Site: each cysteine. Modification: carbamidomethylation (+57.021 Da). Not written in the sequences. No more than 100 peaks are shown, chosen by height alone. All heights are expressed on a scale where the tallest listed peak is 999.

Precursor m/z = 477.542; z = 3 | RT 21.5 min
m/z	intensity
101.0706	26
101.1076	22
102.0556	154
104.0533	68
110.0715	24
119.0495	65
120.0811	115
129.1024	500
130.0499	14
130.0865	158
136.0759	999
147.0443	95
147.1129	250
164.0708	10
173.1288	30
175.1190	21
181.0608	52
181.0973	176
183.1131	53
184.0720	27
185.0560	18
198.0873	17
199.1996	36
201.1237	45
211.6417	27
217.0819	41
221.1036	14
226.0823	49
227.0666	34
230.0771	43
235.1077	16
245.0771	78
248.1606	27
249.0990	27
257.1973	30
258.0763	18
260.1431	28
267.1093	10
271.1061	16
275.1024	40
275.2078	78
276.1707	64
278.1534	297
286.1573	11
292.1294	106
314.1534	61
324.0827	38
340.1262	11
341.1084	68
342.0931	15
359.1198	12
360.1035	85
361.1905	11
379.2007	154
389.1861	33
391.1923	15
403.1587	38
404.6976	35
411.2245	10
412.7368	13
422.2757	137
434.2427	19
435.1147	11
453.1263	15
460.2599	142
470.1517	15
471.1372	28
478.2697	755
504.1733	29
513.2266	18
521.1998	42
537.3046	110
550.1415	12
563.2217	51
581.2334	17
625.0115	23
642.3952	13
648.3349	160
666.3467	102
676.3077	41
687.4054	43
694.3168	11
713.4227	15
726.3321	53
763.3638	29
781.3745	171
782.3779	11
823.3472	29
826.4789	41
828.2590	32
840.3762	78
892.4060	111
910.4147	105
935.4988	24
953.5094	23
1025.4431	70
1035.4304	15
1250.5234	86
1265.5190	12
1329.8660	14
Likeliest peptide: YQNDEDEDFKK
Match probability: 99%
Modified residues: none
Formula: C61H87N15O25
Matched intensity: 56%
Bonds covered: 9 of 10
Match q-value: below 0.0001
Fragment assignments:
147.1129 → y1 +K
275.2078 → y2 +K
422.2757 → y3 +F
211.6417 → y3++
537.3046 → y4 +D
666.3467 → y5 +E
781.3745 → y6 +D
391.1923 → y6++
910.4147 → y7 +E
1025.4431 → y8 +D
513.2266 → y8++
292.1294 → b2 +YQ
521.1998 → b4 +ND
129.1024 → y1-H2O
130.0865 → y1-NH3
257.1973 → y2-H2O
648.3349 → y5-H2O
763.3638 → y6-H2O
892.4060 → y7-H2O
1250.5234 → y10-NH3
275.1024 → b2-NH3
504.1733 → b4-NH3
217.0819 → int(DE-CO)
227.0666 → int(DE-H2O)
230.0771 → int(ND)
245.0771 → int(DE)
276.1707 → int(FK)
341.1084 → int(NDE-H2O)
342.0931 → int(DED-H2O)
359.1198 → int(NDE)
360.1035 → int(DED)
101.0706 → Q immonium
101.1076 → K immonium
102.0556 → E immonium
120.0811 → F immonium
136.0759 → Y immonium
782.3779 → y6 13C

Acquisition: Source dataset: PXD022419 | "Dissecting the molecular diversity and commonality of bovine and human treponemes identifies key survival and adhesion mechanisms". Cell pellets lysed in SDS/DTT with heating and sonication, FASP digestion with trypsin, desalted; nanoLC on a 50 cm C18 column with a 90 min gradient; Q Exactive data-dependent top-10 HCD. Sample details: organism: Treponema phagedenis; material: cell pellet. The protein sample was treated with trypsin for digestion. MS instrument: Q Exactive.